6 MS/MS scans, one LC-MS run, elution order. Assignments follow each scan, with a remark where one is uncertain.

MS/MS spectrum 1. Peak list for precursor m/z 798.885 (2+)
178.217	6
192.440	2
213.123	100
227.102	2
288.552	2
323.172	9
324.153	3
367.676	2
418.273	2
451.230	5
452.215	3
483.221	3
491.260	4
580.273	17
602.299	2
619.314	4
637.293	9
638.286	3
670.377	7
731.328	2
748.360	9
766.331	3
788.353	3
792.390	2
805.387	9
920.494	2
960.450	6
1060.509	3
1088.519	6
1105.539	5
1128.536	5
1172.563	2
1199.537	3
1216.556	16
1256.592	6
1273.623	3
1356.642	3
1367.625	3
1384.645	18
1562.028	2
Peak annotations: y5 at 619.314; y6 at 748.360; b9 at 1105.539; y6-NH3 at 731.328; b8-NH3 at 960.450; b9-NH3 at 1088.519; b10-H2O at 1216.556
First choice: RETLSFNEQETNK at M+1
Conf.: 55%

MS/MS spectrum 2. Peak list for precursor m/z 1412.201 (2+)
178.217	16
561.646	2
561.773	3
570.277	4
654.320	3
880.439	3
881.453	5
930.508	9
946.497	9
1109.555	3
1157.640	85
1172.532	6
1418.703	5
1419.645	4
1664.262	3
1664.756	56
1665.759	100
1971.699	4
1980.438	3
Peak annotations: none
First choice: unassigned

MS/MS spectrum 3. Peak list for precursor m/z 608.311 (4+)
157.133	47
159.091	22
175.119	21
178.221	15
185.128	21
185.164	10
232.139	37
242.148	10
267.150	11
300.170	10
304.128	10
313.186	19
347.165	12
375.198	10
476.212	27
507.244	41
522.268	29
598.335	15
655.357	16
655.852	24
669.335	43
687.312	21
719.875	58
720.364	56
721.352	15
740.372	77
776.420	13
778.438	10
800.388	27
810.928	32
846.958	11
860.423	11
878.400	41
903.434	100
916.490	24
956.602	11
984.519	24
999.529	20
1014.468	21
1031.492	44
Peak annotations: y1 at 175.119; y2 at 232.139; y3 at 347.165; y4 at 476.212; y5 2+ at 304.128; y8 at 878.400; b9 at 999.529; b11 2+ at 598.335; b12 2+ at 655.357; b13 2+ at 719.875; b14 2+ at 776.420; b15-H2O 2+ at 810.928; a2 at 185.164
First choice: VLQHALAHEPVNELSALMEDGR at M+1
Conf.: 90%

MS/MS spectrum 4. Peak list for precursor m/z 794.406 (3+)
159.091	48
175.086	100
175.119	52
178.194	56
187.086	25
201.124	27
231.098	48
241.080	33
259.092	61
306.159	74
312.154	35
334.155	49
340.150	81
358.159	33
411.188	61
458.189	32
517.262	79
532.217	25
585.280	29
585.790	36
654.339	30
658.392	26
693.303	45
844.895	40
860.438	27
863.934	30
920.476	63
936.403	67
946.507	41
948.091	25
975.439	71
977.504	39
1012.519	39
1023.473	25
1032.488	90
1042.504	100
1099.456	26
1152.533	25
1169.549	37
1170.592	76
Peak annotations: y5 at 517.262; y10 at 1042.504; y11 at 1170.592; y16 2+ at 863.934; y17 2+ at 920.476; y19 2+ at 1012.519; b2 at 259.092; b3 at 358.159; b2-H2O at 241.080; b3-H2O at 340.150; b4-H2O at 411.188; a2 at 231.098; int LDDN at 458.189
First choice: EEVAILDDNLVKGPEELPTGN[Deamidated]K
Conf.: 85%

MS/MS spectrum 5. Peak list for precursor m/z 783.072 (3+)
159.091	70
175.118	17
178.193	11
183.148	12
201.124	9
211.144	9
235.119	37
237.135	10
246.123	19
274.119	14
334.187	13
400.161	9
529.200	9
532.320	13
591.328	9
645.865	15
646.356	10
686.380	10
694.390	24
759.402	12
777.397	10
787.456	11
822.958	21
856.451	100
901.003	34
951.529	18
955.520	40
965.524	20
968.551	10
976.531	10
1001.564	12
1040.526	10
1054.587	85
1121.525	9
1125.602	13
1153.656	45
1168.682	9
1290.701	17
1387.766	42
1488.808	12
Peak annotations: y1 at 175.118; y7 at 759.402; y8 at 856.451; y9 at 955.520; y10 at 1054.587; y11 at 1153.656; y12 at 1290.701; y12 2+ at 645.865; y13 at 1387.766; y13 2+ at 694.390; y14 at 1488.808; y16 2+ at 822.958; y18 2+ at 901.003; y19 2+ at 965.524; b4-H2O at 400.161; b5-H2O at 529.200; parent-NH3 3+ at 777.397; int VT at 201.124; int PH at 235.119; int HV at 237.135; int SW-CO at 246.123; int SW at 274.119; int PHV at 334.187; int PHVVV at 532.320; imm W at 159.091
First choice: GSSWEGVGVTPHVVVPAEEALAR
Conf.: 99%

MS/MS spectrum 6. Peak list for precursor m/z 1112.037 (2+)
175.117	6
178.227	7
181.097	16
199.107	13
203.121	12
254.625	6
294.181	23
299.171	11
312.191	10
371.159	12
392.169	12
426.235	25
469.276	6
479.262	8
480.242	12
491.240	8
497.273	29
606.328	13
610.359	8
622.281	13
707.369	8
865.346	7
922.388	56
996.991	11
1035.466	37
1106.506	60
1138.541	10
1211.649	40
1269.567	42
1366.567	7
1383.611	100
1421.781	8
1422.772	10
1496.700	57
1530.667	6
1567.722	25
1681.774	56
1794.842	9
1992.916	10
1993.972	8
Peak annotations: y1 at 175.117; y4 at 622.281; y7 at 922.388; y8 at 1035.466; y9 at 1106.506; y10 at 1269.567; y11 at 1383.611; y12 at 1496.700; y13 at 1567.722; y14 at 1681.774; y15 at 1794.842; y17 2+ at 996.991; y11-NH3 at 1366.567; a2 at 203.121; int PT-H2O at 181.097; int PT at 199.107; int PTI-H2O at 294.181; int INA at 299.171; int PTI at 312.191; int PTIN at 426.235; int PTINA at 497.273
First choice: MVPTINAINYALGNEM[Carbamidomethyl]VC[Carbamidomethyl]R
Conf.: 50%

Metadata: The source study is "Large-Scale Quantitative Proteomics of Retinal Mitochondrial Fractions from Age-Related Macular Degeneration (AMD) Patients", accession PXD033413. The sample was sourced from Homo sapiens. Experimental condition: material: retinal pigment epithelium, organelle-enriched fraction; clinical group: early AMD (Minnesota Grading System stage 2). The peptides result from digestion with trypsin. The measurements were made on Orbitrap Fusion Lumos.